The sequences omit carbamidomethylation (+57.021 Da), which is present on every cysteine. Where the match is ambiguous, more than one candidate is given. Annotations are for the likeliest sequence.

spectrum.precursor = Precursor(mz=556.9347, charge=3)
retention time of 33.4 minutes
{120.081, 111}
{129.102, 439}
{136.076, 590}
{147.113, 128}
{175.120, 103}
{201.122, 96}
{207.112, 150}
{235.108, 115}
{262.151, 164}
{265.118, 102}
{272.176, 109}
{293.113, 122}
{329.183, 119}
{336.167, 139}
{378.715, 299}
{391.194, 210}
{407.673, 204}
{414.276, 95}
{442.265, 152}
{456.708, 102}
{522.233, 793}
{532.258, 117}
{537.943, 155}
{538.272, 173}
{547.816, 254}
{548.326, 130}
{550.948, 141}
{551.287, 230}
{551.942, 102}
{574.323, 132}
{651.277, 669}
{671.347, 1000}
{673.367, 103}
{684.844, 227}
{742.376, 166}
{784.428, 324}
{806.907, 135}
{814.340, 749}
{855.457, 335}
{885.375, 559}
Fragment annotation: y1 at 175.120, y2 at 262.151, y3 at 391.194, y4 at 522.233, y5 at 651.277, y6 at 814.340, y6^2+ at 407.673, y7 at 885.375, b3 at 329.183, b4 at 442.265, b6^2+ at 336.167, b7 at 784.428, b8 at 855.457, int. AY-CO at 207.112, int. AY at 235.108, int. YE-CO at 265.118, int. YE at 293.113, imm. Y at 136.076
First choice: AEKINDIAYEMESR
How sure: 99%
Other contenders: none found
Precursor mass error: -0.1 ppm | Backbone bonds with an ion: 10 of 13

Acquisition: Sample conditions: run type: standard. The fragments were produced by HCD. Sample: chemically synthesised peptides.